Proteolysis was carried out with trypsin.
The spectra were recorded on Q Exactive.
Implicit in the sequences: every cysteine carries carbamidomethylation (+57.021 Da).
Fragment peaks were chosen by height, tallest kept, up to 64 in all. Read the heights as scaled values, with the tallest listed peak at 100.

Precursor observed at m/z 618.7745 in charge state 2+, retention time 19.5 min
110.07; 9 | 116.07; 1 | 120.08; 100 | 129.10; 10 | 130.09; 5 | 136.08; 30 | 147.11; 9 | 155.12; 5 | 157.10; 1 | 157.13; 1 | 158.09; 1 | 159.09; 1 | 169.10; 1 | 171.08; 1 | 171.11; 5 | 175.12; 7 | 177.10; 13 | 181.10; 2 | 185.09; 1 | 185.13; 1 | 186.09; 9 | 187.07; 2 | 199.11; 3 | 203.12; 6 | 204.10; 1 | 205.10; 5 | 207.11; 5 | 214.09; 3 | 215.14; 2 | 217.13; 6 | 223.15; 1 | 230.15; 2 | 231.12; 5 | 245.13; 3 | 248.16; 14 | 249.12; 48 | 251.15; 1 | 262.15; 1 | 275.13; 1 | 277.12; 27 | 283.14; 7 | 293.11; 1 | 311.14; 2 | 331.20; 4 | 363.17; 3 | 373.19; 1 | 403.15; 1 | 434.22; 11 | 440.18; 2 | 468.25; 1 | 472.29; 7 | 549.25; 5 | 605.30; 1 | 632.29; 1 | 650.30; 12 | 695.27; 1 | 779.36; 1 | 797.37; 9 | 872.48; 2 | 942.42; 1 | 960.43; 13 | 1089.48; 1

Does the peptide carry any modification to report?
No, there is none to report.

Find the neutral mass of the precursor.
(m/z − 1.00728) × 2 = 1235.534 Da.

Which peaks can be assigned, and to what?
120.08 Imm-F, 129.10 y1-H2O, 130.09 y1-NH3, 136.08 Imm-Y, 147.11 y1, 187.07 internal-EG, 230.15 y2-H2O, 248.16 y2, 249.12 a2, 277.12 b2, 283.14 internal-YF-CO, 293.11 internal-EY, 311.14 internal-YF, 403.15 internal-TEGD, 440.18 b3, 549.25 y5, 632.29 y6-H2O, 650.30 y6, 779.36 y7-H2O, 797.37 y7, 942.42 y8-H2O, 960.43 y8, 1089.48 y9

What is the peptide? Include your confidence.
FEYFTEGDTK (0.99)

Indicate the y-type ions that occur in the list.
y1, y2, y5, y6, y7, y8 and y9.

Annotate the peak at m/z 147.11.
m/z 147.11 represents y1, namely the last residue (K), charge 1+.

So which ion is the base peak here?
m/z 120.08 is identified as Imm-F, representing the immonium ion of phenylalanine.